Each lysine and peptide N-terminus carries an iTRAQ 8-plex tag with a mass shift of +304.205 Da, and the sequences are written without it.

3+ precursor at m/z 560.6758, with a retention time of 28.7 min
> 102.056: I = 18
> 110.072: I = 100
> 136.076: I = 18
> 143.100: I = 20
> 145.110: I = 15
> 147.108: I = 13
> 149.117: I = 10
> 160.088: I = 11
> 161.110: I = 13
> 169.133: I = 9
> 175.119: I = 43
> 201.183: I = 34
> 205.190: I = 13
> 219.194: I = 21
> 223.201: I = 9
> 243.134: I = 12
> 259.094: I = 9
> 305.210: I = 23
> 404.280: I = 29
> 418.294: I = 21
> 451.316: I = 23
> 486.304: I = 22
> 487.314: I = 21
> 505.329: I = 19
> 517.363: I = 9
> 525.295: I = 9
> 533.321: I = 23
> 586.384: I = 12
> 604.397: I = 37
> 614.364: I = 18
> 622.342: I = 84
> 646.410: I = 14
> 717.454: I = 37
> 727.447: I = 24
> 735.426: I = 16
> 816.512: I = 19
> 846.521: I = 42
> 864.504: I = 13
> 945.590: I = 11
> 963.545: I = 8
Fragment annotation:
- immonium E, 102.056
- immonium H, 110.072
- y1, 175.119
- internal LE, 243.134
- b1, 404.280
- b2-H2O, 487.314
- b2, 505.329
- y4, 525.295
- b3-H2O, 586.384
- b3, 604.397
- y5, 622.342
- y6, 735.426
- b5, 846.521
- b6, 945.590
- y8, 963.545
Rank 1: VTVLEVLPVNHR
Confidence: confident
Lower-ranked matches: none
Modifications: only the fixed ones | Calculated monoisotopic mass: 1679.0037 Da | Bond coverage: 9 of 11 | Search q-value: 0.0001 | Protein's organism: Acanthochromis polyacanthus | Measured neutral mass: 1679.006 Da | Stretches of unproven order: V9-H11
Likely co-fragmented peptide: LDLAVHLQPITR (3+, m/z 560.67): y4 486.304, b2 533.321, y5 614.364, b3 646.410, y6 727.447, b5 816.512, y7 864.504

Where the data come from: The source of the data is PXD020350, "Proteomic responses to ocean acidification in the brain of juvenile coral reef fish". The sample material stems from Acanthochromis polyacanthus. The peptides result from digestion with trypsin. Source instrument: Q Exactive HF.